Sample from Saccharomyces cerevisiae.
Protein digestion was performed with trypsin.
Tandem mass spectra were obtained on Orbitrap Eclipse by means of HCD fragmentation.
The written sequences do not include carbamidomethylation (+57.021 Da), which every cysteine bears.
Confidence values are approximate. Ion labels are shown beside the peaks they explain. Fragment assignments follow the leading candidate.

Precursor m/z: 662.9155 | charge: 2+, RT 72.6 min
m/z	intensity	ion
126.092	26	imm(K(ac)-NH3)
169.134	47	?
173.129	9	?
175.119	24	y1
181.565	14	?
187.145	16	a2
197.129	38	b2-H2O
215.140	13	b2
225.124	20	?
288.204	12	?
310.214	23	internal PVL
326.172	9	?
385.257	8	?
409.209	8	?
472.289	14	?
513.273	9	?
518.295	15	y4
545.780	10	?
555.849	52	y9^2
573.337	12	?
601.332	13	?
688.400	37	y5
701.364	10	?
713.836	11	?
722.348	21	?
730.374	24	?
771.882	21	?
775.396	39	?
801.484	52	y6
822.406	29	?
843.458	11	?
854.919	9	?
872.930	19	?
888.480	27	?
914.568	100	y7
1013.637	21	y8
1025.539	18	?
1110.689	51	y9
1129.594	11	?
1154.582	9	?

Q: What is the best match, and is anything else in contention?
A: LTPVLIK(ac)EITR
Conf.: 99%
Close rivals: none in contention

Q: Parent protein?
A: Glycylpeptide N-tetradecanoyltransferase (NMT1, P14743), residues 182 to 192.

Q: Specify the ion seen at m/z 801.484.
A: That peak, m/z 801.484, is y6: the last 6 residues (IKEITR), charge 1+.

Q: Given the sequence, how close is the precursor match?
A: Theory gives m/z 662.9136; the error is then +2.9 ppm.

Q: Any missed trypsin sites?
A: Zero.